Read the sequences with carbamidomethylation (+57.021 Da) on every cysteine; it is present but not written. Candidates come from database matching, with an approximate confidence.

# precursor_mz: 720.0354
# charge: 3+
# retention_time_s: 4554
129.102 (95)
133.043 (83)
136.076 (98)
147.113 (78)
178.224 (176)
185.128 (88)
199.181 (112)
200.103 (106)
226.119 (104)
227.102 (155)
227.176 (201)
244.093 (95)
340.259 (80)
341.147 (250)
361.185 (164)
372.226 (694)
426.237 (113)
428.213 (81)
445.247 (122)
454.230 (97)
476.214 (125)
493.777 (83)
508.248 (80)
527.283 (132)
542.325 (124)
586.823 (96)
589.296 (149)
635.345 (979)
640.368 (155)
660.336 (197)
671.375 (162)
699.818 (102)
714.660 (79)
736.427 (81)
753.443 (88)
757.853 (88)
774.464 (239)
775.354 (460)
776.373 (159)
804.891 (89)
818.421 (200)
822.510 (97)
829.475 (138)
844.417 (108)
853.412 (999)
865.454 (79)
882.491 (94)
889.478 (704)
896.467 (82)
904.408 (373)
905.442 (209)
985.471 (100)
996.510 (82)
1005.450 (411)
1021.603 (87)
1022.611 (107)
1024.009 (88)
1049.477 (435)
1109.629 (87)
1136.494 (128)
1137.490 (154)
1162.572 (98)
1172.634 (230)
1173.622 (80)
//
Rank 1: LANEVLLENICAM(ox)EGLPQK (secure, 99%)
Formula: C92H156N24O31S2 | Precursor mass error: +1.6 ppm | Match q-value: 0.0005 | Measured neutral mass: 2157.084 Da | Stretches of unproven order: L1-A2, N3-E4, C11-A12, G15-L16, P17-Q18
Marked peaks:
- y1-18, 129.102
- imm(C(cam)), 133.043
- y1, 147.113
- b2, 185.128
- y3, 372.226
- b4, 428.213
- b5, 527.283
- y5, 542.325
- b6, 640.368
- y6, 671.375
- b7-17, 736.427
- b7, 753.443
- y7, 818.421
- b8-17, 865.454
- b8, 882.491
- y9, 1049.477
- b10, 1109.629
- y10, 1162.572

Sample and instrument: For digestion, trypsin was used. Fragmentation by HCD; spectra measured on Orbitrap Fusion Lumos.